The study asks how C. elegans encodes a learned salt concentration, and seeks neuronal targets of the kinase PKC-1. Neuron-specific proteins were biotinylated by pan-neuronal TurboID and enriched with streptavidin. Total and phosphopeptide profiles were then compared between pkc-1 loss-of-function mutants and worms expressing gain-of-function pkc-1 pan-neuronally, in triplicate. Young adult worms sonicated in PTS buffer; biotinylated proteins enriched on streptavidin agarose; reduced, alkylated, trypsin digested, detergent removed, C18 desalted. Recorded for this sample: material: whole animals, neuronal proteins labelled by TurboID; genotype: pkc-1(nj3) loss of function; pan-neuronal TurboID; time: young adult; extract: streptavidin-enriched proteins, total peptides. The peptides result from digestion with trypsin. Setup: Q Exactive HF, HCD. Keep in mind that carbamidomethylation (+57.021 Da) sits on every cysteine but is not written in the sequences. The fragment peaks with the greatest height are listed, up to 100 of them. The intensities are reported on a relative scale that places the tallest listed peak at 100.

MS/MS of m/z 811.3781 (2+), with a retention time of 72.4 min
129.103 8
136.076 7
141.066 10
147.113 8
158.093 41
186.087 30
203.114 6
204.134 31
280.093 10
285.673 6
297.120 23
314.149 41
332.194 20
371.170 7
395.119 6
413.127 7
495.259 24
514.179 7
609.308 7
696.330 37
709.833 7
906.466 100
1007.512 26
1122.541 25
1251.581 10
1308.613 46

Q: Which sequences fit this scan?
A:
  NAQGEDTPLSNYQGK | 0.99

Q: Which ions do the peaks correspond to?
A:
129.103,y1-H2O
136.076,imm. Y
147.113,y1
158.093,a2
186.087,b2
204.134,y2
297.120,b3-NH3
314.149,b3
332.194,y3
371.170,b4
495.259,y4
609.308,y5
696.330,y6
709.833,y13-H2O++
906.466,y8
1007.512,y9
1122.541,y10
1251.581,y11
1308.613,y12

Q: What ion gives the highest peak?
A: The ion y8 gives the peak at m/z 906.466; it corresponds to the last 8 residues (PLSNYQGK), charge 1+.